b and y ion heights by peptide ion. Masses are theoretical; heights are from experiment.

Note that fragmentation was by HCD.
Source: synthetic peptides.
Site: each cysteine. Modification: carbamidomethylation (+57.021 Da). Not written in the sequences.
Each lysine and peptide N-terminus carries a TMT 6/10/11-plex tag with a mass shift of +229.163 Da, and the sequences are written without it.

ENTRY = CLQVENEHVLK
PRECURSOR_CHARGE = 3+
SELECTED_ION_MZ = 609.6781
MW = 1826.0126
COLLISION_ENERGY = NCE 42
Peak m/z | I | ion
363.247 | 60 | y4^2+
376.276 | 590 | y1
390.201 | 330 | b1
489.360 | 1000 | y2
503.285 | 280 | b2
588.428 | 440 | y3
620.303 | 50 | b8^2+
631.344 | 610 | b3
725.487 | 80 | y4
730.412 | 230 | b4
854.530 | 20 | y5
859.455 | 190 | b5
968.573 | 20 | y6
973.497 | 140 | b6
1102.540 | 110 | b7
//

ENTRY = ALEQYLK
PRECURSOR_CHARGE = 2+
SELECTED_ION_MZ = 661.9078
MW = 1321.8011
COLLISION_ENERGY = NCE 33
Peak m/z | I | ion
301.207 | 1000 | b1
376.276 | 930 | y1
414.291 | 540 | b2
489.360 | 430 | y2
543.334 | 630 | b3
652.423 | 410 | y3
671.393 | 460 | b4
780.482 | 320 | y4
834.456 | 270 | b5
909.524 | 230 | y5
947.540 | 180 | b6
1022.608 | 220 | y6
//

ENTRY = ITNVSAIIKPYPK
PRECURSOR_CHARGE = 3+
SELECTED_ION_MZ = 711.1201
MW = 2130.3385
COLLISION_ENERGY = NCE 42
Peak m/z | I | ion
343.254 | 250 | b1
376.276 | 140 | y1
444.302 | 100 | b2
473.328 | 1000 | y2
545.855 | 90 | y5^2+
558.345 | 190 | b3
602.397 | 40 | y6^2+
636.392 | 70 | y3
657.413 | 110 | b4
658.939 | 20 | y7^2+
694.458 | 10 | y8^2+
699.958 | 140 | b9^2+
733.445 | 350 | y4
737.974 | 20 | y9^2+
744.445 | 110 | b5
787.508 | 40 | y10^2+
815.482 | 190 | b6
830.016 | 20 | b11^2+
844.529 | 10 | y11^2+
895.053 | 20 | y12^2+
928.567 | 140 | b7
1041.651 | 60 | b8
1090.703 | 30 | y5
1203.786 | 10 | y6
//

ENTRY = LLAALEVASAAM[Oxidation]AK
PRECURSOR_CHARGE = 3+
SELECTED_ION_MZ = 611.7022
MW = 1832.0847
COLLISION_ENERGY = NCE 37
Peak m/z | I | ion
297.678 | 60 | y3^2+
333.196 | 40 | y4^2+
343.254 | 30 | b1
376.276 | 290 | y1
447.313 | 420 | y2
456.338 | 50 | b2
527.375 | 120 | b3
594.348 | 200 | y3
598.413 | 470 | b4
665.385 | 200 | y4
711.497 | 390 | b5
736.422 | 70 | y5
823.455 | 100 | y6
840.539 | 1000 | b6
894.492 | 50 | y7
939.608 | 120 | b7
1010.645 | 60 | b8
1097.677 | 20 | b9
//

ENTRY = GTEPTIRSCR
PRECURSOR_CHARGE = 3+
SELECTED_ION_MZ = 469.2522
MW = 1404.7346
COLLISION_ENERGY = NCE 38
Peak m/z | I | ion
175.119 | 190 | y1
287.192 | 50 | b1
289.645 | 20 | y4^2+
335.150 | 20 | y2
346.187 | 30 | y5^2+
388.239 | 230 | b2
422.182 | 190 | y3
445.237 | 1000 | y7^2+
492.787 | 40 | b7^2+
509.759 | 20 | y8^2+
517.282 | 890 | b3
560.282 | 50 | y9^2+
614.335 | 10 | b4
715.382 | 140 | b5
828.466 | 10 | b6
889.467 | 10 | y7
//

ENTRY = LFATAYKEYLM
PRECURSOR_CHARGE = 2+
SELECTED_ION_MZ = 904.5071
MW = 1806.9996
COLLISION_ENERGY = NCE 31
Peak m/z | I | ion
343.254 | 1000 | b1
490.323 | 460 | b2
561.360 | 310 | b3
627.387 | 280 | b7^2+
662.407 | 290 | b4
691.908 | 870 | b8^2+
733.445 | 290 | b5
773.440 | 870 | b9^2+
829.982 | 970 | b10^2+
896.508 | 290 | b6
912.506 | 110 | y5
1075.570 | 150 | y6
1146.607 | 190 | y7
1318.691 | 110 | y9
1465.760 | 150 | y10
//

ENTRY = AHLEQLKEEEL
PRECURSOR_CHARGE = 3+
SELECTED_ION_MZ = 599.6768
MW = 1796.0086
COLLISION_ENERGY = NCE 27
Peak m/z | I | ion
132.102 | 67 | y1
219.637 | 33 | b2^2+
261.145 | 100 | y2
276.179 | 100 | b3^2+
340.700 | 533 | b4^2+
390.187 | 67 | y3
404.729 | 1000 | b5^2+
438.266 | 300 | b2
461.271 | 333 | b6^2+
495.289 | 33 | y6^2+
519.230 | 100 | y4
551.350 | 133 | b3
559.319 | 133 | y7^2+
623.840 | 67 | y8^2+
639.900 | 766 | b7^2+
680.393 | 267 | b4
704.422 | 367 | b8^2+
768.943 | 367 | b9^2+
808.451 | 67 | b5
833.464 | 133 | b10^2+
876.488 | 267 | y5
989.572 | 167 | y6
1117.630 | 100 | y7
//

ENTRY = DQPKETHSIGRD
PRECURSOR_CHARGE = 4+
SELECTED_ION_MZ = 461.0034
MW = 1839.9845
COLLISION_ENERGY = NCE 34
Peak m/z | I | ion
134.045 | 30 | y1
342.675 | 170 | y6^2+
345.197 | 230 | b1
347.167 | 120 | y3
393.199 | 90 | y7^2+
432.243 | 290 | b7^3+
460.251 | 210 | y4
461.254 | 1000 | b8^3+
464.287 | 330 | b4^2+
473.256 | 260 | b2
528.808 | 740 | b5^2+
547.283 | 770 | y5
579.332 | 490 | b6^2+
647.861 | 30 | b7^2+
684.342 | 110 | y6
684.875 | 20 | y10^2+
785.390 | 40 | y7
914.433 | 20 | y8
//

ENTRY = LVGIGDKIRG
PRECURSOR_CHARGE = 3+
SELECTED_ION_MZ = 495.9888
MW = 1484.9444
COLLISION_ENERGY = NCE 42
Peak m/z | I | ion
232.140 | 80 | y2
343.254 | 830 | b1
345.224 | 80 | y3
351.745 | 890 | y4^2+
409.258 | 50 | y5^2+
437.769 | 70 | y6^2+
442.323 | 310 | b2
494.311 | 80 | y7^2+
499.344 | 1000 | b3
522.822 | 190 | y8^2+
571.371 | 410 | b7^2+
572.356 | 540 | y9^2+
612.428 | 80 | b4
669.450 | 80 | b5
702.482 | 100 | y4
784.477 | 390 | b6
874.531 | 160 | y6
1044.636 | 240 | y8
1143.705 | 70 | y9
//

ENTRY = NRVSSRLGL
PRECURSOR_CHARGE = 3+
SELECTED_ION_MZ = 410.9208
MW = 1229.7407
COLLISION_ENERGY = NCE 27
Peak m/z | I | ion
132.102 | 383 | y1
189.123 | 468 | y2
250.661 | 787 | b2^2+
300.195 | 85 | b3^2+
302.207 | 43 | y3
316.690 | 43 | y6^2+
344.213 | 149 | b1
387.227 | 170 | b5^2+
444.275 | 192 | y8^2+
465.278 | 85 | b6^2+
545.341 | 362 | y5
632.373 | 1000 | y6
731.441 | 404 | y7
//

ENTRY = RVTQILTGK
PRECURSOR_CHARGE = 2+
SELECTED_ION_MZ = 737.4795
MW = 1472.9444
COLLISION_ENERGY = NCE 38
Peak m/z | I | ion
376.276 | 900 | y1
386.271 | 1000 | b1
414.269 | 40 | b5^2+
433.297 | 810 | y2
470.811 | 40 | b6^2+
485.340 | 140 | b2
534.345 | 870 | y3
586.387 | 120 | b3
647.429 | 740 | y4
714.446 | 280 | b4
760.513 | 380 | y5
827.530 | 180 | b5
888.572 | 180 | y6
940.614 | 160 | b6
989.619 | 350 | y7
1041.662 | 110 | b7
1088.688 | 410 | y8
1098.683 | 120 | b8
//